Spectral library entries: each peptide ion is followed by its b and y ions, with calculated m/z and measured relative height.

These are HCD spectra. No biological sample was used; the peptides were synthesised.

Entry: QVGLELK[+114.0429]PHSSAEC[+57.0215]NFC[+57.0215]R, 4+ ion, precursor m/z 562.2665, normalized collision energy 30
175.119:28.0 (y1); 228.134:13.0 (b2); 241.613:8.0 (y3^2); 285.156:5.0 (b3); 335.150:80.0 (y2); 378.649:13.0 (y5^2); 398.240:4.0 (b4); 482.218:100.0 (y3)
527.282:10.0 (b5); 596.261:96.0 (y4); 634.251:4.0 (y10^2); 640.366:8.0 (b6); 681.362:6.0 (b12^2); 682.777:15.0 (y11^2); 745.884:21.0 (b13^2); 756.292:39.0 (y5)
860.388:7.0 (y13^2); 885.334:5.0 (y6)

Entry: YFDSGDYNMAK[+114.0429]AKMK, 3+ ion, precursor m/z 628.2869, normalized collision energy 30
147.113:13.0 (y1); 278.153:15.0 (y2); 311.139:14.0 (b2); 406.248:7.0 (y3); 426.166:6.0 (b3); 461.254:2.0 (y7^2); 477.285:16.0 (y4); 518.276:6.0 (y8^2)
599.807:13.0 (y9^2); 657.321:7.0 (y10^2); 685.246:3.0 (b6); 685.831:23.0 (y11^2); 719.423:16.0 (y5); 729.347:42.0 (y12^2); 786.861:100.0 (y13^2); 790.460:25.0 (y6)
860.395:38.0 (y14^2); 921.501:14.0 (y7); 1035.544:17.0 (y8); 1198.607:5.0 (y9)

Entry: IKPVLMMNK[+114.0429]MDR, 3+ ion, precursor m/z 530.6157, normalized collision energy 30
175.119:22.0 (y1); 242.186:24.0 (b2); 290.146:13.0 (y2); 332.166:3.0 (y4^2); 389.187:5.0 (y5^2); 421.186:32.0 (y3); 454.707:8.0 (y6^2); 520.228:8.0 (y7^2)
576.770:15.0 (y8^2); 626.304:9.0 (y9^2); 663.324:18.0 (y4); 674.830:100.0 (y10^2); 682.432:5.0 (b6); 738.878:14.0 (y11^2); 777.367:45.0 (y5); 908.408:51.0 (y6)
1039.448:55.0 (y7); 1152.532:66.0 (y8); 1251.601:9.0 (y9)

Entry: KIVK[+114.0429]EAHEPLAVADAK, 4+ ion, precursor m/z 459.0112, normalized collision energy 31
147.113:19.0 (y1); 202.611:4.0 (y4^2); 218.150:72.0 (y2); 242.186:5.0 (b2); 252.145:10.0 (y5^2); 287.663:2.0 (y6^2); 333.177:28.0 (y3); 341.255:6.0 (b3)
350.529:2.0 (b8^3); 382.880:2.0 (b9^3); 392.240:7.0 (b6^2); 392.732:2.0 (y8^2); 404.214:100.0 (y4); 460.769:10.0 (b7^2); 503.282:56.0 (y5); 525.291:46.0 (b8^2)
525.783:28.0 (y10^2); 539.298:1.0 (b14^3); 561.301:2.0 (y11^2); 573.817:56.0 (b9^2); 574.320:85.0 (y6); 583.393:2.0 (b4); 630.359:52.0 (b10^2); 665.878:55.0 (b11^2)
687.404:2.0 (y7); 712.435:2.0 (b5); 715.412:3.0 (b12^2); 783.472:2.0 (b6); 784.456:4.0 (y8); 920.531:4.0 (b7); 1049.574:9.0 (b8); 1050.558:5.0 (y10)

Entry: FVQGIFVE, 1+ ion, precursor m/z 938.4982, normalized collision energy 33
148.060:3.0 (y1); 247.144:41.0 (b2); 375.203:35.0 (b3); 432.224:100.0 (b4); 507.281:2.0 (y4); 545.308:28.0 (b5); 692.377:12.0 (b6); 791.430:2.0 (y7)

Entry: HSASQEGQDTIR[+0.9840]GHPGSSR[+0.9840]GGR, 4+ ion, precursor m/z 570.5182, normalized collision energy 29
175.119:2.0 (y1); 225.098:16.0 (b2); 289.162:10.0 (y3); 296.135:12.0 (b3); 320.638:42.0 (b6^2); 349.149:29.0 (b7^2); 383.167:28.0 (b4); 387.696:32.0 (y8^2)
456.226:5.0 (y9^2); 470.691:5.0 (b9^2); 484.736:46.0 (y10^2); 511.226:87.0 (b5); 521.215:19.0 (b10^2); 563.279:45.0 (y11^2); 619.821:44.0 (y12^2); 620.311:33.0 (y6)
640.269:76.0 (b6); 670.345:61.0 (y13^2); 697.290:31.0 (b7); 727.858:100.0 (y14^2); 774.385:79.0 (y8); 791.888:13.0 (y15^2); 820.398:19.0 (y16^2); 825.349:14.0 (b8)
911.444:4.0 (y9); 940.375:10.0 (b9); 968.466:19.0 (y10); 1041.423:6.0 (b10)

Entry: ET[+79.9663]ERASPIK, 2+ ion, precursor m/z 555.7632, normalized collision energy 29
147.113:100.0 (y1); 260.197:8.0 (y2); 336.214:6.0 (y6^2); 357.250:16.0 (y3); 400.735:48.0 (y7^2); 444.282:7.0 (y4); 515.319:5.0 (y5); 671.420:7.0 (y6)
754.277:7.0 (b6); 964.414:10.0 (b8)

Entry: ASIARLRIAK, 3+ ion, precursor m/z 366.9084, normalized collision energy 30
147.113:7.0 (y1); 159.076:7.0 (b2); 218.150:2.0 (y2); 384.746:3.0 (b7^2); 414.282:11.0 (y7^2); 441.288:5.0 (b8^2); 470.824:36.0 (y8^2); 476.806:3.0 (b9^2)
514.340:100.0 (y9^2); 600.419:1.0 (y5)

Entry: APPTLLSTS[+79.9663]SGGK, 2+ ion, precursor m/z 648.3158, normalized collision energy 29
147.113:49.0 (y1); 169.097:60.0 (b2); 266.150:9.0 (b3); 348.188:7.0 (y4); 480.282:11.0 (b5); 593.366:15.0 (b6); 612.797:79.0 (y12^2); 703.266:17.0 (y7)
781.445:53.0 (b8); 816.350:14.0 (y8); 929.434:12.0 (y9); 1127.534:100.0 (y11)